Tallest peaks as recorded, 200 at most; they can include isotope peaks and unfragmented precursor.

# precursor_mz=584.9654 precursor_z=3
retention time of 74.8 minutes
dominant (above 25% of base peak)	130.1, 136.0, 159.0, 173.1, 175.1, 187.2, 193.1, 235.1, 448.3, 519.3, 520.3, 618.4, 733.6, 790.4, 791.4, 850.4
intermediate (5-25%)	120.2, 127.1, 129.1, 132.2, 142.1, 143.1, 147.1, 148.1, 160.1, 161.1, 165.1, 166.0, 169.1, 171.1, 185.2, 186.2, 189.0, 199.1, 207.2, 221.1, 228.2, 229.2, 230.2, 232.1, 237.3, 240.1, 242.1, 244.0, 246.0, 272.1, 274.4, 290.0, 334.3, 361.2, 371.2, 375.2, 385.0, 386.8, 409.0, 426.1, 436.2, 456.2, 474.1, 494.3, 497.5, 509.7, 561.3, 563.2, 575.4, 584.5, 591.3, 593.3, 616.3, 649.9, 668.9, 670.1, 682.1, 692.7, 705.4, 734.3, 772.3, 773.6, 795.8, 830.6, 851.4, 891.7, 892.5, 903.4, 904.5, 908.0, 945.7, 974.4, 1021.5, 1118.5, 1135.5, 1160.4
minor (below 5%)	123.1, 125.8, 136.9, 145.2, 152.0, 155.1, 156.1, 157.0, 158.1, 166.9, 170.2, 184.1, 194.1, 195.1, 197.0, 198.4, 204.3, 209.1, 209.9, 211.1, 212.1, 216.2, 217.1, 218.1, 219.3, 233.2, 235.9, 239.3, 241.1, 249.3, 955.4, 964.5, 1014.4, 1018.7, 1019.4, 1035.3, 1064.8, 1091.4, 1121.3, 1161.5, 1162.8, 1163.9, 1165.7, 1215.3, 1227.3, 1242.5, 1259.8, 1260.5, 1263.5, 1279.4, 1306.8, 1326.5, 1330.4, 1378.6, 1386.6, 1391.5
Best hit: TSAPHVWAIGDVASWR - confident
Modifications: none | Calculated monoisotopic mass: 1751.8744 Da | Error: +0.0 ppm | Cleavages seen: 12 of 15 | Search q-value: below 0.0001 | Source protein: FAD-dependent pyridine nucleotide-disulfide oxidoreductase (MSMEI_1381, I7G5J6) | Taxon: Mycolicibacterium smegmatis | Measured neutral mass: 1751.874 Da
Assignments: y1-NH3 158.1, immonium W 159.0, a2 161.1, b2-H2O 171.1, y1 175.1, b2 189.0, a3 232.1, b3-H2O 242.1, y2 361.2, b8^2 426.1, y3 448.3, b5 494.3, y4 519.3, y4 M+1 520.3, b6 593.3, y5 618.4, y6 733.6, y7-H2O 772.3, y7 790.4, y7 M+1 791.4, b8 850.4, b8 M+1 851.4, y8 903.4, y8 M+1 904.5, y9 974.4, b11 1135.5, y11 1259.8

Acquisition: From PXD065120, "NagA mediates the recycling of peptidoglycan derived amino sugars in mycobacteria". organism=Mycolicibacterium smegmatis. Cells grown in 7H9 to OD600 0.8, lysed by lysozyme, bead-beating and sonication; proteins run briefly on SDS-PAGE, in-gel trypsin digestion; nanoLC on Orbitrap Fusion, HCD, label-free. The sample: material: whole cells; medium: Middlebrook 7H9; time: mid-exponential phase (OD600 0.8); genotype: nagA deletion mutant. Protein digestion was performed with trypsin. Run on Orbitrap Fusion. Fragment m/z values are accurate only to about 0.5.